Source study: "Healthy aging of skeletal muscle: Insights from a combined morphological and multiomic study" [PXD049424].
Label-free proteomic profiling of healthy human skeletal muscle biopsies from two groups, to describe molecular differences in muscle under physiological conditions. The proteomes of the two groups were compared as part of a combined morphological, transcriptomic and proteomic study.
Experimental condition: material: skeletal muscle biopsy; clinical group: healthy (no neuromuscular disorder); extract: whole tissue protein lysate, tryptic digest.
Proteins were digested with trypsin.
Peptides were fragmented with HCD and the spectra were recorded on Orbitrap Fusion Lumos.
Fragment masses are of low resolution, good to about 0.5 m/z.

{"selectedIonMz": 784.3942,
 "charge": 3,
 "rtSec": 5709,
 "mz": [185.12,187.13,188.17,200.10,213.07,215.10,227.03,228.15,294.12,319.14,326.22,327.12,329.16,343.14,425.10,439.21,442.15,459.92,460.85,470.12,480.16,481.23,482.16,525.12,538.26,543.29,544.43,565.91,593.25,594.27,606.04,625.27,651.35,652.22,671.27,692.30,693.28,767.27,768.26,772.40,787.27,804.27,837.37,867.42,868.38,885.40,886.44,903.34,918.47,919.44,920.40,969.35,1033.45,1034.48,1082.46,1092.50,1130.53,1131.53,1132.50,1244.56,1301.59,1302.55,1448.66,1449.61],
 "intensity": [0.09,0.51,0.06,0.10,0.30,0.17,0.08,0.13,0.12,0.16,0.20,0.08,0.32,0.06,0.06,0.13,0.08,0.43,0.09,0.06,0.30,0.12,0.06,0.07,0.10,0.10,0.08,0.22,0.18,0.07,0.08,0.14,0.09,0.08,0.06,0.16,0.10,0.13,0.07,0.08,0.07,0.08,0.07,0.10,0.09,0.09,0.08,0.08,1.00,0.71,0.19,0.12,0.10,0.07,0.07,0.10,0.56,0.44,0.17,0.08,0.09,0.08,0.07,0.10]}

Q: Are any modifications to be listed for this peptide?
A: Reportable modification: yes; carbamidomethylation on C6.

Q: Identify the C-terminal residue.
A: Lysine (K).

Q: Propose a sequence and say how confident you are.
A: TLNLTC[Carbamidomethyl]TVFGNPDPEVIWFK
Confidence: 99%

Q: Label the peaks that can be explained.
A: 294.12: y2; 480.16: y3; 593.25: y4; 692.30: y5; 918.47: y7; 459.92: y7^2; 1033.45: y8; 1130.53: y9; 565.91: y9^2; 1244.56: y10; 1301.59: y11; 651.35: y11^2; 1448.66: y12; 215.10: b2; 329.16: b3; 442.15: b4; 543.29: b5; 804.27: b7; 903.34: b8; 425.10: b4-NH3; 787.27: b7-NH3; 885.40: b8-H2O; 187.13: a2; 481.23: y3+i; 594.27: y4+i; 919.44: y7+i; 1034.48: y8+i; 1131.53: y9+i; 1302.55: y11+i

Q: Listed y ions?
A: y2, y3, y4, y5, y7, y8, y9, y10, y11 and y12.

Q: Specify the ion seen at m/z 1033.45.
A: The peak at m/z 1033.45 is assigned to y8, which represents the last 8 residues (DPEVIWFK), charge 1+.

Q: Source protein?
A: Myomesin-2 (MYOM2, P54296), residues 1361 to 1380.

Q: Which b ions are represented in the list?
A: b2, b3, b4, b5, b7 and b8.